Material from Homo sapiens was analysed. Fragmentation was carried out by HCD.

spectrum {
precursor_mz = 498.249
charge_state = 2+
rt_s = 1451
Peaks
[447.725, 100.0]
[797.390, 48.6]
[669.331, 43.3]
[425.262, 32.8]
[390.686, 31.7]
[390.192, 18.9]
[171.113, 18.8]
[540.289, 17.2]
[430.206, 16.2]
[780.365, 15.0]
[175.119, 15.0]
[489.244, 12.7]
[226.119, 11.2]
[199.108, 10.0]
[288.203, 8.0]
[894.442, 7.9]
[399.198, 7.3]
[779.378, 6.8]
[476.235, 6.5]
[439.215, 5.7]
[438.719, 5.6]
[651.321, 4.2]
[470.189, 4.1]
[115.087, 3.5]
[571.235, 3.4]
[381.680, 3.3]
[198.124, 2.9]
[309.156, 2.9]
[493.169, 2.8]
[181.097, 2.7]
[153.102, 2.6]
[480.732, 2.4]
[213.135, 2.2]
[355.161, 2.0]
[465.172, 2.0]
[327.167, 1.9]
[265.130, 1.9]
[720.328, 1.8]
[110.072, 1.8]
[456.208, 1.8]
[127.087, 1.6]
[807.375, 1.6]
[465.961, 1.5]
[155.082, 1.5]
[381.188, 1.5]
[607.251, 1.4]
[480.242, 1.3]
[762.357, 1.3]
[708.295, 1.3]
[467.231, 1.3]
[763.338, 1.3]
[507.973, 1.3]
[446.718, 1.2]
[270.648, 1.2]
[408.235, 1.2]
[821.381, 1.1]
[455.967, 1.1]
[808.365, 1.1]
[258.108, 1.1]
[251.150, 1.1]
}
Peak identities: 175.119 y1 +R, 288.203 y2 +L, 425.262 y3 +H, 540.289 y4 +D, 270.648 y4(2+), 669.331 y5 +E, 797.390 y6 +Q, 399.198 y6(2+), 894.442 y7 +P, 447.725 y7(2+), 199.108 b2 +TP, 327.167 b3 +Q, 456.208 b4 +E, 571.235 b5 +D, 708.295 b6 +H, 821.381 b7 +L, 408.235 y3-17, 651.321 y5-18, 779.378 y6-18, 780.365 y6-17, 390.192 y6-18(2+), 390.686 y6-17(2+), 438.719 y7-18(2+), 439.215 y7-17(2+), 181.097 b2-18, 309.156 b3-18, 171.113 a2, 489.244 p-18(2+), 198.124 internal-PQ-28, 226.119 internal-PQ, 251.150 internal-HL, 258.108 internal-QE, 355.161 internal-PQE, 470.189 internal-PQED, 607.251 internal-PQEDH, 720.328 internal-PQEDHL, 110.072 Imm-H
Top candidate: TPQEDHLR 0.99
Modified residues: none
Molecular formula: C41H66N14O15
Bonds covered: 7 of 7
Protein: CD83 antigen (CD83, Q01151)
Residues: 62-69
Observed mass: 994.483 Da
Stretches of unproven order: none